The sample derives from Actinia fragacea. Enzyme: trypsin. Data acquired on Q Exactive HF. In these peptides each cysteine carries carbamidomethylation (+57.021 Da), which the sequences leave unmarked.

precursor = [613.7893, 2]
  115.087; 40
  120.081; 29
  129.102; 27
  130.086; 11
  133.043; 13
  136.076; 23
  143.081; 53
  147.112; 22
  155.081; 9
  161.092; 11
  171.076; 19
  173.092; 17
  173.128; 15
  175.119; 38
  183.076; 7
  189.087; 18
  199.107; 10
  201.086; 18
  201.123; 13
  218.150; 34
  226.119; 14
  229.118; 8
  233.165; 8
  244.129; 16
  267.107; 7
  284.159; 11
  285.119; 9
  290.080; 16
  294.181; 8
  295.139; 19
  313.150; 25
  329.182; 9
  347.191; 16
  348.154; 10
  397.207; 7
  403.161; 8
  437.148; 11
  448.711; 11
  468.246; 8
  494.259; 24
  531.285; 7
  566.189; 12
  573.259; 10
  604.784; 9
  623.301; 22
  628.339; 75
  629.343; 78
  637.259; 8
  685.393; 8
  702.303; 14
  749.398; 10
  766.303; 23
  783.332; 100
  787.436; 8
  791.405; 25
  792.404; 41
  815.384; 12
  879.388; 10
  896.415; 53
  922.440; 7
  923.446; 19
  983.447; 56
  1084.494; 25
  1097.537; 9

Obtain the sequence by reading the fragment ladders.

The precursor, m/z 613.7893 with charge state 2+, has neutral mass 1225.564 Da.

The y ladder begins at 19.018 (water plus a proton) and is read from the C-terminus:
y1 147.112: +128.094 = K
y2 218.150: +71.038 = A
y3 347.191: +129.041 = E
y4 494.259: +147.068 = F
y5 623.301: +129.042 = E
y6 783.332: +160.031 = C(+57.02)
y7 896.415: +113.083 = L/I
y8 983.447: +87.032 = S
y9 1084.494: +101.047 = T
Delta (MH+ - last y): 142.08 = maybe A + A

Beginning at a proton (1.007), read the b ions from the N-terminus:
b2 143.081: +142.074 = maybe A + A
b3 244.129: +101.048 = T

Combined: <142.074>TSLCEFEAK. These steps give only the mass of each gap. Each L may be isoleucine.

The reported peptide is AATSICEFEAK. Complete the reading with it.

The gap of 142.074 is AA, calculated 142.074.
Calculated mass 1225.565 Da; observed 1225.564 Da.

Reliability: 99%
Explained peaks:
783.33,y6
983.45,y8
143.08,b2
896.42,y7
115.09,a2
218.15,y2
120.08,immonium F
129.10,y1-H2O
1084.49,y9
313.15,b4-H2O
494.26,y4
766.30,y6-NH3
623.30,y5
147.11,y1
171.08,internal TS-H2O
189.09,internal TS
201.09,internal EA
173.09,internal AT
347.19,y3
290.08,internal CE
244.13,b3
226.12,b3-H2O
201.12,y2-NH3
133.04,immonium C(cam)
566.19,internal CEFE
161.09,internal TS-CO
130.09,y1-NH3
448.71,y7++
437.15,internal CEF
879.39,y7-NH3
348.15,internal FEA
155.08,internal AT-H2O
329.18,y3-H2O
604.78,precursor-H2O++
403.16,internal ICE
183.08,internal EA-H2O